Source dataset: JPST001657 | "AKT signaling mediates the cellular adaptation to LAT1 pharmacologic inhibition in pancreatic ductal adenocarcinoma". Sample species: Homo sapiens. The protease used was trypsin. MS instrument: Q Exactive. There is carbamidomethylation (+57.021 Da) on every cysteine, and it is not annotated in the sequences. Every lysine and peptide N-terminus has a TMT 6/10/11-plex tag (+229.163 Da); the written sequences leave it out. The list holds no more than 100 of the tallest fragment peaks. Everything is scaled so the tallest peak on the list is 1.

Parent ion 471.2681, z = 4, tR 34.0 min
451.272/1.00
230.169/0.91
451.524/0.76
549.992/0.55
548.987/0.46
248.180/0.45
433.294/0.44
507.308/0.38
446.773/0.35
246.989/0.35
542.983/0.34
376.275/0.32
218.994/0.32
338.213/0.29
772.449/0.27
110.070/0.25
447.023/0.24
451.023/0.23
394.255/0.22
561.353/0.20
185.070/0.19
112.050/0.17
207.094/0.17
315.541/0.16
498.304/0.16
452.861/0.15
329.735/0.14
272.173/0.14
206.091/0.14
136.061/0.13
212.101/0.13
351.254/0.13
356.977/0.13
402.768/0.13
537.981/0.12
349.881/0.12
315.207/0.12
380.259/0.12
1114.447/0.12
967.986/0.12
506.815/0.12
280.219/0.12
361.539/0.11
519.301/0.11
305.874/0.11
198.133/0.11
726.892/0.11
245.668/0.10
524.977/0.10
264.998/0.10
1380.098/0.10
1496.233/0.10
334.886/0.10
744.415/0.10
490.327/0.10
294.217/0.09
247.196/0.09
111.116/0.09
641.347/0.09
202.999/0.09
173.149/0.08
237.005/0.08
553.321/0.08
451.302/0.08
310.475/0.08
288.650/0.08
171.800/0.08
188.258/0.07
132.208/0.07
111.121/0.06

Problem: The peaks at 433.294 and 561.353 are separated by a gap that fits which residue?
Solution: Taking the difference yields 128.059, in agreement with glutamine (Q), residue mass 128.059.

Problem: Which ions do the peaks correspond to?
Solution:
| m/z | ion |
|---|---|
| 376.275 | y1+ +K |
| 433.294 | y2+ +G |
| 561.353 | y3+ +Q |
| 772.449 | y5+ +PN |
| 294.217 | b1++ +K |
| 329.735 | b2++ +A |
| 394.255 | b3++ +E |
| 315.207 | b4+++ +R |
| 506.815 | b5-H3PO4++ |
| 446.773 | precursor-H3PO4++++ |
| 230.169 | intact tag |
| 447.023 | precursor-H3PO4++++ isotope |

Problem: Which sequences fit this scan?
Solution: KAERS[+79.9663]PNQGK, 99%

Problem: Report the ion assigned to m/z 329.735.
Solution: Peak m/z 329.735 -> b2++: the first 2 residues (KA), charge 2+.

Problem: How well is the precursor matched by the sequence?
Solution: The error is -0.5 ppm relative to the theoretical m/z of 471.2683.

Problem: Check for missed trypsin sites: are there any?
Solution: No cut occurred after K1 and R4, so the count is 2.

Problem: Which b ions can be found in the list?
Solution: b1, b2, b3 and b4.